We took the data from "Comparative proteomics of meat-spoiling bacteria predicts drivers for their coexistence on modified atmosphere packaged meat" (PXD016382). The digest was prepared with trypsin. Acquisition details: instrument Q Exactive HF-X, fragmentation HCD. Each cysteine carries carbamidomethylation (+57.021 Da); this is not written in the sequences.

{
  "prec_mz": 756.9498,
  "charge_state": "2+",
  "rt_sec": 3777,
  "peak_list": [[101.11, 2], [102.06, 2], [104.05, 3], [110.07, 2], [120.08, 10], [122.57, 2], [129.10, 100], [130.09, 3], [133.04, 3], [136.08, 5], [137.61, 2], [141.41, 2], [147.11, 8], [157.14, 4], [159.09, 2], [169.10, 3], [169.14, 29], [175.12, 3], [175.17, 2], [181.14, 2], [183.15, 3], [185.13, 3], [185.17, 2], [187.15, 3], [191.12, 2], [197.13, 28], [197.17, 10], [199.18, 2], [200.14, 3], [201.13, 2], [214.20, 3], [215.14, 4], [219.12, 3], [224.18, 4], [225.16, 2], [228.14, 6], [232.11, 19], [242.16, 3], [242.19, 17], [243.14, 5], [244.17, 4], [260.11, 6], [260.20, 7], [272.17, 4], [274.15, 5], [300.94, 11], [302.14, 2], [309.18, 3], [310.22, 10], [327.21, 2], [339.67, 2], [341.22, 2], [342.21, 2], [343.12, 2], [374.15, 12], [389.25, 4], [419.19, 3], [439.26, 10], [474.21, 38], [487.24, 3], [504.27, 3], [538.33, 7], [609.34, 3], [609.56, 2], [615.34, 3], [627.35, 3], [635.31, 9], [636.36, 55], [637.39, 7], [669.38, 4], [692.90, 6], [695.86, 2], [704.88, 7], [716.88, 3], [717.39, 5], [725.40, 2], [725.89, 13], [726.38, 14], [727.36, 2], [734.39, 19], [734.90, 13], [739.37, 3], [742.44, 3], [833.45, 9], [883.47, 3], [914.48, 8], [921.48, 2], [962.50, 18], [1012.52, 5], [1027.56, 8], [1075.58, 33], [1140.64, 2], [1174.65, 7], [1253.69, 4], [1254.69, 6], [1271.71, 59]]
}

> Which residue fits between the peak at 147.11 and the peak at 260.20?
Subtraction gives 113.09, which matches the residue mass of leucine or isoleucine (L/I) (113.08).

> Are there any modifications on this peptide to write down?
No, none to report.

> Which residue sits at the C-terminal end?
That is lysine (K).

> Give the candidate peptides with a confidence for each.
KIPVLEVVMDELK
Confidence: confident

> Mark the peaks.
147.11 -> y1; 260.20 -> y2; 389.25 -> y3; 504.27 -> y4; 635.31 -> y5; 734.39 -> y6; 833.45 -> y7; 962.50 -> y8; 1075.58 -> y9; 1174.65 -> y10; 1271.71 -> y11; 636.36 -> y11(2+); 692.90 -> y12(2+); 242.19 -> b2; 1253.69 -> b11; 627.35 -> b11(2+); 129.10 -> y1-H2O; 130.09 -> y1-NH3; 487.24 -> y4-NH3; 1254.69 -> y11-NH3; 224.18 -> b2-H2O; 225.16 -> b2-NH3; 101.11 -> a1; 214.20 -> a2; 310.22 -> internal-IPV; 439.26 -> internal-PVLE; 538.33 -> internal-PVLEV; 102.06 -> imm(E); 104.05 -> imm(M)

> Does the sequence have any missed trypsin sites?
1 skipped, after K1.